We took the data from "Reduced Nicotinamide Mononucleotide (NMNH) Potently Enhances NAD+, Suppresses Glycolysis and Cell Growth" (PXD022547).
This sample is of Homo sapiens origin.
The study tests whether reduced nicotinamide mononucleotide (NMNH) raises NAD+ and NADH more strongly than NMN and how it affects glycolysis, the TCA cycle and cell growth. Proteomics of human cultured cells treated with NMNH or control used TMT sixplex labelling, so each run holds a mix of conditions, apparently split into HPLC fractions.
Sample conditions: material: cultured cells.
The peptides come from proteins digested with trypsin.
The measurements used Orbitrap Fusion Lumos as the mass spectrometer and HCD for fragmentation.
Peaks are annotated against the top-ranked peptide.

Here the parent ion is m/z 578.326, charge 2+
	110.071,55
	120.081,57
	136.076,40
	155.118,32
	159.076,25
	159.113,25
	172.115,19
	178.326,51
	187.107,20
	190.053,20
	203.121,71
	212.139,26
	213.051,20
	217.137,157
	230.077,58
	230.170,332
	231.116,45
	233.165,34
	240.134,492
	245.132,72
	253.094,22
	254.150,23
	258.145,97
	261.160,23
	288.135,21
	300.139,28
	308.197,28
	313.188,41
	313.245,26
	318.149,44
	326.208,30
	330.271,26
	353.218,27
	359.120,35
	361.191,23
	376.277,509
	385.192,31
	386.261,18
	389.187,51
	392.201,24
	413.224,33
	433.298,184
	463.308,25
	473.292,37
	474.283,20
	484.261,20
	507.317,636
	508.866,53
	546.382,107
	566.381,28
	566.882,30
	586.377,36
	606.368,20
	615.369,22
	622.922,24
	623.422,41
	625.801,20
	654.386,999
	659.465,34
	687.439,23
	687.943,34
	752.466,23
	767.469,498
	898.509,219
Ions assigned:
120.081 → immonium F
159.076 → b2+
159.113 → internal SV-CO
187.107 → internal SV
203.121 → internal VM-CO
217.137 → internal ML-CO
230.170 → cleaved tag
231.116 → internal VM
233.165 → internal LF-CO
240.134 → b3-H2O+
245.132 → internal ML
258.145 → b3+
261.160 → internal LF
300.139 → internal SVM-H2O
318.149 → internal SVM
361.191 → a4+
376.277 → y1+
389.187 → b4+
392.201 → internal MLF
484.261 → b5-H2O+
507.317 → y2+
654.386 → y3+
767.469 → y4+
898.509 → y5+
Candidate sequences:
1. ASVMLFMK(tmt) (99%)
Modifications: a TMT 6/10/11-plex tag on K8
Elemental formula: C50[13C]4H91N10[15N]O12S2
Share of listed intensity explained: 76%
Protein: Glutaredoxin-3 (GLRX3, O76003)
Position in protein: 246-253
Protein's organism: Homo sapiens
Residues the ladder does not order: A1-S2